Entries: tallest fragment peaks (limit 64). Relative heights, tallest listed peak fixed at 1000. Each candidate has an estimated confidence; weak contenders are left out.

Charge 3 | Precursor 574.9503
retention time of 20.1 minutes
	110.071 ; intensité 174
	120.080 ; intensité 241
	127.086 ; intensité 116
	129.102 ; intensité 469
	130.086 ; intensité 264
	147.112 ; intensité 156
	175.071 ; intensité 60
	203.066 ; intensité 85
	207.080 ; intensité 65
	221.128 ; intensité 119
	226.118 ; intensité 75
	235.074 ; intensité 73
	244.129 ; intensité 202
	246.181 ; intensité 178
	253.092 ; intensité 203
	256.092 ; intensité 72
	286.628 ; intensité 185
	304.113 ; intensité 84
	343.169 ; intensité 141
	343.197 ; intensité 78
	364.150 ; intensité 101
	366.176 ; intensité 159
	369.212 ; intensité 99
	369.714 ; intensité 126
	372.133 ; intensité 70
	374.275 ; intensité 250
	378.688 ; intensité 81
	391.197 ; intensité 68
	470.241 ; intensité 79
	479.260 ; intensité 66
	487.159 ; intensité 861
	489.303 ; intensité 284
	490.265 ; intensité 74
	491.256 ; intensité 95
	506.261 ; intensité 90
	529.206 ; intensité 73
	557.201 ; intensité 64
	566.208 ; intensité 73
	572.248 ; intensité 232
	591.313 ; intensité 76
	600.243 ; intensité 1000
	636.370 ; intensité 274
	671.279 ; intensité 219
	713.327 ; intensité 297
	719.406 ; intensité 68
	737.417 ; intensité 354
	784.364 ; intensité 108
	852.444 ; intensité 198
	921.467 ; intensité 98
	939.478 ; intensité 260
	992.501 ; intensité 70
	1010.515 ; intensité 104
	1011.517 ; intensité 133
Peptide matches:
#1 AM[+31.9898]HDIIASDTFDKVK, 90%
PTMs: dioxidation on M2
Chemical formula: C74H119N19O26S
Mass error: -0.2 ppm
Share of listed intensity explained: 82%
Cleavages seen: 13 of 14
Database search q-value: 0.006
Matched peaks: 110.071 is Imm-H, 120.080 is Imm-F, 129.102 is y1-18, 130.086 is y1-17, 147.112 is y1, 175.071 is internal SD-28, 203.066 is internal SD, 207.080 is a2, 235.074 is b2, 244.129 is internal DK, 246.181 is y2, 253.092 is internal HD, 304.113 is internal SDT, 343.197 is internal DKV, 364.150 is internal DTF, 366.176 is internal HDI, 369.212 is y6^2, 372.133 is b3, 374.275 is y3, 391.197 is internal FDK, 470.241 is y8^2, 479.260 is internal HDII, 487.159 is b4, 489.303 is y4, 490.265 is internal FDKV, 529.206 is internal M[+31.9898]HDI, 572.248 is a5, 600.243 is b5, 636.370 is y5, 713.327 is b6, 719.406 is y6-18, 737.417 is y6, 784.364 is b7, 852.444 is y7, 921.467 is y8-18, 939.478 is y8, 992.501 is y9-18, 1010.515 is y9

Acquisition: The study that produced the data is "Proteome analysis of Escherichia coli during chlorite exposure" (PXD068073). Sample species: Escherichia coli. The digest was prepared with trypsin. Spectra were acquired on Orbitrap Astral.